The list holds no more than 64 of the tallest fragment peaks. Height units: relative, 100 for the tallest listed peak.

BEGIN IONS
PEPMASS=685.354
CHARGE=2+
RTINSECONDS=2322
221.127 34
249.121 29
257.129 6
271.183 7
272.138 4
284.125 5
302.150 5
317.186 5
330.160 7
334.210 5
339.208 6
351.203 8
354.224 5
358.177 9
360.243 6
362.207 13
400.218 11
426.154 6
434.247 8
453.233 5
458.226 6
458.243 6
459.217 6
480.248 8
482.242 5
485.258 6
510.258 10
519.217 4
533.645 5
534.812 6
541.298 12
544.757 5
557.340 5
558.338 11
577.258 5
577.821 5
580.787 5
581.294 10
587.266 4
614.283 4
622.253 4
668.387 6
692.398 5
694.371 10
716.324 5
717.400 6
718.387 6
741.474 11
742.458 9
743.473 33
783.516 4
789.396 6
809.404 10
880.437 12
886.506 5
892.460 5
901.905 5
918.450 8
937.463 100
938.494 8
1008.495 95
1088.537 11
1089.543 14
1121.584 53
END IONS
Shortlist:
- TFIAGADITEFGK 0.99
Explained intensity: 52%
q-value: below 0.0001
Species: Caulobacter vibrioides
Order taken from the database: T1-F2, F11-K13
Marked peaks:
351.203  y3 +FGK
480.248  y4 +E
581.294  y5 +T
694.371  y6 +I
809.404  y7 +D
880.437  y8 +A
937.463  y9 +G
1008.495  y10 +A
1121.584  y11 +I
249.121  b2 +TF
362.207  b3 +I
221.127  a2
334.210  a3

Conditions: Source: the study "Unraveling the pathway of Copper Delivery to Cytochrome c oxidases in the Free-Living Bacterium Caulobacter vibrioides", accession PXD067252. Sample: Caulobacter vibrioides NA1000. The study examines how Caulobacter vibrioides delivers copper to its aa3-type and cbb3-type cytochrome c oxidases, including the roles of the FixI ATPase, the PccA chaperone, CtaG and the outer membrane receptor TccA. Label-free proteomics compared whole-cell proteomes of wild type and Cu-trafficking or oxidase mutants, and of cells grown aerobically or microaerobically in PYE medium. The protease used was trypsin. The peptides were measured on timsTOF Pro.